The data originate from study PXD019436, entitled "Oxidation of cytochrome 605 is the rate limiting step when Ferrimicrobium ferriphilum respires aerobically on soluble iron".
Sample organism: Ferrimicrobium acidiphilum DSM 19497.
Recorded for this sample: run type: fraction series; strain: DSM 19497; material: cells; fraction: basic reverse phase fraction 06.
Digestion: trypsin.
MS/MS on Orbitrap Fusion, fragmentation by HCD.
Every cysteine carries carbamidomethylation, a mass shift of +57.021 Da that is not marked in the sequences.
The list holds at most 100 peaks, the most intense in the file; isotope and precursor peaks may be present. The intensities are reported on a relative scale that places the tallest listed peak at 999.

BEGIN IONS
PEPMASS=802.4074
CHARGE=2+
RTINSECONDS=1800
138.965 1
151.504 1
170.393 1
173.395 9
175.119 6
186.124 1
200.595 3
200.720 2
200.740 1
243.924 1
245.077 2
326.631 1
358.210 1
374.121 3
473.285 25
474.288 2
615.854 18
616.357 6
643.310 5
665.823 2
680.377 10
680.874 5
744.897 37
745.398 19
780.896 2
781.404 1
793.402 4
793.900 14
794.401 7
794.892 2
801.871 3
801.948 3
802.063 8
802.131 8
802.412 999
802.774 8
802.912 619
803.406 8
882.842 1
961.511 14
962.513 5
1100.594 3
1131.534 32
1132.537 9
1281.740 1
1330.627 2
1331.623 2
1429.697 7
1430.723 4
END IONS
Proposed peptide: DEELRPYLDQAVR (confidence 99%)
PTMs: none
Explained intensity: 97%
Bond coverage: 7 of 12
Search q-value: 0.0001
Protein: Trigger factor (tig, A0A0D8FY46)
Protein positions: 22-34
Order not fixed by the main ion series: L4-R5, P6-D9, Q10-A11
Matched peaks:
175.119,y1
245.077,b2
374.121,b3
473.285,y4
474.288,y4 iso1
615.854,y10++
616.357,y10++ iso1
643.310,b5
665.823,b11++
680.377,y11++
680.874,y11++ iso1
744.897,y12++
745.398,y12++ iso1
793.402,precursor-H2O++
793.900,precursor-NH3++
794.401,precursor-NH3++ iso1
802.412,precursor++
802.912,precursor++ iso1
803.406,precursor++ iso2
961.511,y8
962.513,y8 iso1
1100.594,y9-NH3
1131.534,b9
1132.537,b9 iso1
1330.627,b11
1331.623,b11 iso1
1429.697,b12